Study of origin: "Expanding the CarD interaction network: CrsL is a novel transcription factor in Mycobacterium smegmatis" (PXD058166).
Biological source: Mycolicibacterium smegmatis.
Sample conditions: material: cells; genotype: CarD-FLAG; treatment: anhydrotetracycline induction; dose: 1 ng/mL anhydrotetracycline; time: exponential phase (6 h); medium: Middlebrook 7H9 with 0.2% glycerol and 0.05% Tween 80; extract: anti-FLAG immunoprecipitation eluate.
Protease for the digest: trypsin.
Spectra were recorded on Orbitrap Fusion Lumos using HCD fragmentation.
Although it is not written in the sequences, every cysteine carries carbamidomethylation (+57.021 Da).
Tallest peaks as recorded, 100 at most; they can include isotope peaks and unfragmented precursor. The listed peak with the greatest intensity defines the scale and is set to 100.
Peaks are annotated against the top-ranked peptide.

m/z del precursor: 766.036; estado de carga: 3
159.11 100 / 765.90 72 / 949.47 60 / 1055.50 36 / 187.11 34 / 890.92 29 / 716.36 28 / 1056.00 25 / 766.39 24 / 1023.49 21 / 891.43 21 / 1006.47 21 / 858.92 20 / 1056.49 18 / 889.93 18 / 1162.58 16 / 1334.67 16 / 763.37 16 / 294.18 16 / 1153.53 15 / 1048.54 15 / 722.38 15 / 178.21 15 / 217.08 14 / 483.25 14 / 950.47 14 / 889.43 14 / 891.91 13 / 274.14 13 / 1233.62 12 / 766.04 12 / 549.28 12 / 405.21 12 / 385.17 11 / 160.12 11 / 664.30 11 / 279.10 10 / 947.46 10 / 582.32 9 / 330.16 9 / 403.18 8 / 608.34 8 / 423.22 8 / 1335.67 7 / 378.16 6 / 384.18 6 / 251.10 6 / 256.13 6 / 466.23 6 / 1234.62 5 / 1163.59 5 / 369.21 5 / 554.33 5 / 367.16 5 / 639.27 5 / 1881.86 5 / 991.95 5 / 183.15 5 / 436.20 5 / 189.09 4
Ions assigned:
294.18 y2
423.22 y3
608.34 y5
722.38 y6
890.92 y14++
947.46 y15++
1055.50 y17++
187.11 b2
274.14 b3
403.18 b4
405.21 y3-H2O
858.92 y14-CH4SO++
1023.49 y17-CH4SO++
256.13 b3-H2O
385.17 b4-H2O
159.11 a2
766.04 p+++
189.09 int. SE-CO
217.08 int. SE
330.16 int. SEL
160.12 a2 13C
891.43 y14++ 13C
1056.00 y17++ 13C
1056.49 y17++ 13C2
Candidate peptides:
#1 SVSELPIM(+15.99)HQDWLNGKEFK with a sodium ion in place of a proton (+21.982 Da) (unlocalised) - less likely
#2 SVSELPIMHQDW(+15.99)LNGKEFK with a sodium ion in place of a proton (+21.982 Da) (unlocalised) - less likely
Neutral mass: 2295.086 Da